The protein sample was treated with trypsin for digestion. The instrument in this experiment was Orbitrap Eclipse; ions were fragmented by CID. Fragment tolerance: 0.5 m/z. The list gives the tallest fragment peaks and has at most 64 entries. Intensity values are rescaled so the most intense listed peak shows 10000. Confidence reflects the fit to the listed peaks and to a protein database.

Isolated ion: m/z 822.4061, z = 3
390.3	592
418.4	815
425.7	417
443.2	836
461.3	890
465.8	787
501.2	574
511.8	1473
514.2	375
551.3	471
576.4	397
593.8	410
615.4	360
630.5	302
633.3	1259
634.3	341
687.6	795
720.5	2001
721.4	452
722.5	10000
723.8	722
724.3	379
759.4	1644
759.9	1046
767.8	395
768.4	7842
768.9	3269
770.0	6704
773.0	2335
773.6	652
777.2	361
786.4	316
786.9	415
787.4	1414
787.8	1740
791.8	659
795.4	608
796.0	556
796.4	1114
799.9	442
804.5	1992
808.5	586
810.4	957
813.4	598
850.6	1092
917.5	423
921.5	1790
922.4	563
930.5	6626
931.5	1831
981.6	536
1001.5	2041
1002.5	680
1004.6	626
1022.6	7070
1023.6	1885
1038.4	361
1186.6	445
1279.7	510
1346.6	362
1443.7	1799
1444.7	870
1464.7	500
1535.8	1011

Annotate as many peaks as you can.
390.3,y3 +SQR
576.4,y5 +GE
633.3,y6 +G
720.5,y7 +S
930.5,y9 +PL
465.8,y9^2
1001.5,y10 +A
1186.6,y12 +GQ
593.8,y12^2
1346.6,y13 +C[Carbamidomethyl]
1443.7,y14 +P
722.5,y14^2
773.0,y15^2 +T
418.4,b1 +[TMTpro]-L
630.5,b3 +PD
687.6,b4 +G
850.6,b5 +Y
921.5,b6 +A
461.3,b6^2
1022.6,b7 +T
511.8,b7^2
1279.7,b9 +PC[Carbamidomethyl]
1464.7,b11 +GQ
1535.8,b12 +A
768.4,b12^2
615.4,y6-18
1004.6,b7-18
759.4,b12-18^2
634.3,y6 isotope
721.4,y7 isotope
922.4,b6 isotope
931.5,y9 isotope
1002.5,y10 isotope
1023.6,b7 isotope
1444.7,y14 isotope

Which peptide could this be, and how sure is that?
[TMTpro]-LPDGYATPC[Carbamidomethyl]GQAPLSGGESQR
ID confidence: 0.99

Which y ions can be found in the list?
y3, y5, y6, y7, y9, y10, y12, y13, y14 and y15.